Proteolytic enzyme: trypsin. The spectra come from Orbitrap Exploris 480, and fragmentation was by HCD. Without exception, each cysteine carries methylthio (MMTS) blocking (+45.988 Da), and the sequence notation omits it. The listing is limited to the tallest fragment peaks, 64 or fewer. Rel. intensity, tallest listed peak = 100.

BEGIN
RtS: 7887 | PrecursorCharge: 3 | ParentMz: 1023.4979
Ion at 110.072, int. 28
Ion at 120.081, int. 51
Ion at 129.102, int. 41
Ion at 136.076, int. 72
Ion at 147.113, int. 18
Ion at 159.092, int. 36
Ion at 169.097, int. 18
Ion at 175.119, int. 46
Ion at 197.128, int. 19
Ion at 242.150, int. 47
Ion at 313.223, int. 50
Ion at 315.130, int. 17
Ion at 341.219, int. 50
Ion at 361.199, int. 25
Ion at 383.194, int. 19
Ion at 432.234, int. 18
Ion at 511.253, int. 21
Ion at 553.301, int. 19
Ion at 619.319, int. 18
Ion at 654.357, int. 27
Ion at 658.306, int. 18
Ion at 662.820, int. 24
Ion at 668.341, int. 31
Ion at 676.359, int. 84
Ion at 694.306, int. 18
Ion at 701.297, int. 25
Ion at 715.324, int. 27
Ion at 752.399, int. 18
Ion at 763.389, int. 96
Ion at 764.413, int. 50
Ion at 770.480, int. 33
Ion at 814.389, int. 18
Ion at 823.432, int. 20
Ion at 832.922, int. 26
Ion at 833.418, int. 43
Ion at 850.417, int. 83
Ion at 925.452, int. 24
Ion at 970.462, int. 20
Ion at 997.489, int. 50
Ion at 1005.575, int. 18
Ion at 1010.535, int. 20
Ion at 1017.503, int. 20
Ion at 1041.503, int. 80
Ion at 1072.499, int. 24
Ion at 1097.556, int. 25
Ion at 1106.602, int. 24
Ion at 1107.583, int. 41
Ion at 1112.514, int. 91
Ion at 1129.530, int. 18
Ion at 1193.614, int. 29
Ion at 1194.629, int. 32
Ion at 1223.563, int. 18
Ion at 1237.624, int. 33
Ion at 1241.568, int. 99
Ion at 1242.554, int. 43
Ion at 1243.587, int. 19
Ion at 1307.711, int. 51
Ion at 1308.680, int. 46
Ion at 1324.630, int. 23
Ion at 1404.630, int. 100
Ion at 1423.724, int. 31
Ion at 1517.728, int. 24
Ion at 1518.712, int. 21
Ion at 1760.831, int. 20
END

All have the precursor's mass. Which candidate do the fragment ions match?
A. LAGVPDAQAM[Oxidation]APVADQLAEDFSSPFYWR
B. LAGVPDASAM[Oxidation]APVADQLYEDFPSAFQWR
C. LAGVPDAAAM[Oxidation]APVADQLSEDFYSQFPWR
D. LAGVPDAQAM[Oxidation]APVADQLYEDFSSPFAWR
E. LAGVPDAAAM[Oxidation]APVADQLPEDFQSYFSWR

Choice D, LAGVPDAQAM[Oxidation]APVADQLYEDFSSPFAWR. Looking at matched b and y ions, we get 13 for A, 5 for B, 5 for C, 20 for D and 5 for E.

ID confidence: 0.90
Annotated peaks: y1 = 175.12; y2 = 361.20; y3 = 432.23; y5 = 676.36; y6 = 763.39; y7 = 850.42; y8 = 997.49; y9 = 1112.51; y10 = 1241.57; y11 = 1404.63; y12 = 1517.73; b3 = 242.15; b4 = 341.22; b6 = 553.30; b8 = 752.40; b9 = 823.43; b10 = 970.46; b11 = 1041.50; b13 = 1237.62; b14 = 1308.68; y10-H2O = 1223.56; y11-NH3^2 = 694.31; y13-H2O^2 = 814.39; a4 = 313.22; parent-H2O^3 = 1017.50; internal AP = 169.10; internal VP = 197.13; internal DAQ = 315.13; internal VPDA = 383.19; internal PVADQ = 511.25; Imm-F = 120.08; Imm-Y = 136.08; Imm-W = 159.09